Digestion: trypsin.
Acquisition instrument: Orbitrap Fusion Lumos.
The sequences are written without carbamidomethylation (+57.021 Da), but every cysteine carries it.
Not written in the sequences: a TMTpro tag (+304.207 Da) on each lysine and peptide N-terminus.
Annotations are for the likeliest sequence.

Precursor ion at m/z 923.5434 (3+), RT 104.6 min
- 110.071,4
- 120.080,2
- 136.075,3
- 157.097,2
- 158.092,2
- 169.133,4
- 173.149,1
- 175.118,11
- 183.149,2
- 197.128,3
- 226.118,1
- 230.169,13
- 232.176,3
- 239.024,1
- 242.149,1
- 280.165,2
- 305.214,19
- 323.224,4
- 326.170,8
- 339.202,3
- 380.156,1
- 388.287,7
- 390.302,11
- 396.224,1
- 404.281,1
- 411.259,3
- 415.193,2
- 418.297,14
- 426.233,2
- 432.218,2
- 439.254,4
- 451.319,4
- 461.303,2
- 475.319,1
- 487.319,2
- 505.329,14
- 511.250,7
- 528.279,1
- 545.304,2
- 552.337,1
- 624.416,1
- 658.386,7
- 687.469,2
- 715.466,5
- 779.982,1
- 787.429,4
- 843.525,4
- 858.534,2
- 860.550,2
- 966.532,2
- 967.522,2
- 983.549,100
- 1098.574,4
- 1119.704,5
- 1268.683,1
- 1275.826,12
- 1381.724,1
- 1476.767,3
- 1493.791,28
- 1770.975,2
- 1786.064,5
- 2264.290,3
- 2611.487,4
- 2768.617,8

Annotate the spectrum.
175.118 → y1 +R
432.218 → y3 +QE
545.304 → y4 +L
658.386 → y5 +I
787.429 → y6 +E
983.549 → y8 +PV
1098.574 → y9 +D
1268.683 → y11 +GL
1493.791 → y13 +PQ
2264.290 → y17
418.297 → b1 +I
505.329 → b2 +S
715.466 → b4 +PI
843.525 → b5 +Q
1275.826 → b6 +K
1786.064 → b11
158.092 → y1-NH3
415.193 → y3-NH3
528.279 → y4-NH3
966.532 → y8-NH3
1476.767 → y13-NH3
487.319 → b2-H2O
390.302 → a1
687.469 → a4
2768.617 → precursor
169.133 → PV-CO internal
197.128 → PV internal
226.118 → PQ internal
242.149 → IQ internal
326.170 → LDP internal
339.202 → PIQ internal
396.224 → PQGL internal
426.233 → SPIQ internal
439.254 → PVEI internal
511.250 → PQGLD internal
552.337 → PVEIL internal
305.214 → intact tag

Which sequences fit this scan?
ISPIQKPQGLDPVEILQER
Certainty: confident, 99%
Close rivals: none